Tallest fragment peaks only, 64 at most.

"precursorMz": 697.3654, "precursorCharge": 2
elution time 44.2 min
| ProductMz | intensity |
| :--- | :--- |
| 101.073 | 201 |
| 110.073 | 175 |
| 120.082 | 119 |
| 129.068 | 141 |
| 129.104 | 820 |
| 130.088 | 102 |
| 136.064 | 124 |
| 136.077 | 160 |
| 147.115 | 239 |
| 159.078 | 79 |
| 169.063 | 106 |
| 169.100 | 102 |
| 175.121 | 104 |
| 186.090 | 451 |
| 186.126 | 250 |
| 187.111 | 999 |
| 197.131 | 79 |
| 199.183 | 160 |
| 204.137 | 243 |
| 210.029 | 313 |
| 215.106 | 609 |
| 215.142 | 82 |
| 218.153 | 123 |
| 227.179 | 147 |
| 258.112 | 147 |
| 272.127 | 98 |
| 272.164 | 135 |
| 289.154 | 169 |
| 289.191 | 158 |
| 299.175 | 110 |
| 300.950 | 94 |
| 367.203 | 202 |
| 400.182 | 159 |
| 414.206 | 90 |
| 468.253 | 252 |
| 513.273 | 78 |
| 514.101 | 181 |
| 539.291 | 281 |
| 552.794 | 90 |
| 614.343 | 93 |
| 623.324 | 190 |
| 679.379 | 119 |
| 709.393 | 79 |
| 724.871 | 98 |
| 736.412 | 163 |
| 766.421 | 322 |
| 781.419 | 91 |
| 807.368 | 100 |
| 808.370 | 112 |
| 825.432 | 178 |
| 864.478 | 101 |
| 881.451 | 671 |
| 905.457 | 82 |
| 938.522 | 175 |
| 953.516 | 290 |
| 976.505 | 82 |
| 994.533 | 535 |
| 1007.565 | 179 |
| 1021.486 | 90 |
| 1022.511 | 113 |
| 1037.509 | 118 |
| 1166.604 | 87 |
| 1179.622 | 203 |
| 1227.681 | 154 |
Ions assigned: 147.12: y1, 204.14: y2, 367.20: y3, 468.25: y4, 539.29: y5, 709.39: y7, 766.42: y8, 881.45: y9, 994.53: y10, 1179.62: y12, 215.11: b2, 272.13: b3, 513.27: b5, 129.10: y1-18, 130.09: y1-17, 186.13: y2-18, 552.79: y11-18^2+, 187.11: a2, 186.09: GQ internal, 299.18: GQL internal, 414.21: GQLD internal, 101.07: Imm-Q, 136.08: Imm-Y
Peptide call: DVGQLDGGIATYGK (very high)
Molecular formula: C60H96N16O22; Monoisotopic mass: 1392.6885 Da; Error: +19.9 ppm; Intensity explained: 56%; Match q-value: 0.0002; Protein's organism: Brochothrix thermosphacta; Observed mass: 1392.716 Da

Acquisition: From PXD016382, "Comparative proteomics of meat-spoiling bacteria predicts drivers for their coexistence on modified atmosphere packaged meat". Sample details: material: bacterial cells; medium: meat simulation medium; time: exponential growth phase. Cleaved with trypsin. The spectra come from Q Exactive HF-X, and fragmentation was by HCD.